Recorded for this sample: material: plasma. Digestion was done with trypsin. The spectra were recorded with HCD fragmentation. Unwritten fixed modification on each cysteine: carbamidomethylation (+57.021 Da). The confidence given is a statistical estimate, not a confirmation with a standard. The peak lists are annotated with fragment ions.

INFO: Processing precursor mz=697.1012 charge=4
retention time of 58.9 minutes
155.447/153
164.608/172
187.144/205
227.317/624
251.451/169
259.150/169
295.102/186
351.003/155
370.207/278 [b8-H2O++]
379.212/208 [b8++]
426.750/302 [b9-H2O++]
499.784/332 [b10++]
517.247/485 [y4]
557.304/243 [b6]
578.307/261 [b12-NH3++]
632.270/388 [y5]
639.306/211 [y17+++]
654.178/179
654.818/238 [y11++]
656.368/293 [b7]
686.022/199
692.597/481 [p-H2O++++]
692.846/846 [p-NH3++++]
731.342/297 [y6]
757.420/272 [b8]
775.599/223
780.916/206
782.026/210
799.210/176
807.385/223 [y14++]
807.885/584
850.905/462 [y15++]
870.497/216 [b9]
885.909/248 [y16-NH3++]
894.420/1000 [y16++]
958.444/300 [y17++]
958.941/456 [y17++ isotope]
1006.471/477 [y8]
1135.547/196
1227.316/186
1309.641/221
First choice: TGKAAQVTIQSSGTFSSKFQVDNNNR
Confidence: strong
Modifications: none; Molecular formula: C117H189N37O42; Mass error: -1.2 ppm; Matched intensity: 67%; Backbone bonds with an ion: 12 of 25; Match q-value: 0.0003; Precursor neutral mass: 2784.376 Da; Residues whose order the peaks leave open: T1-Q6, G13-F15, S16-K18, F19-Q20, N23-R26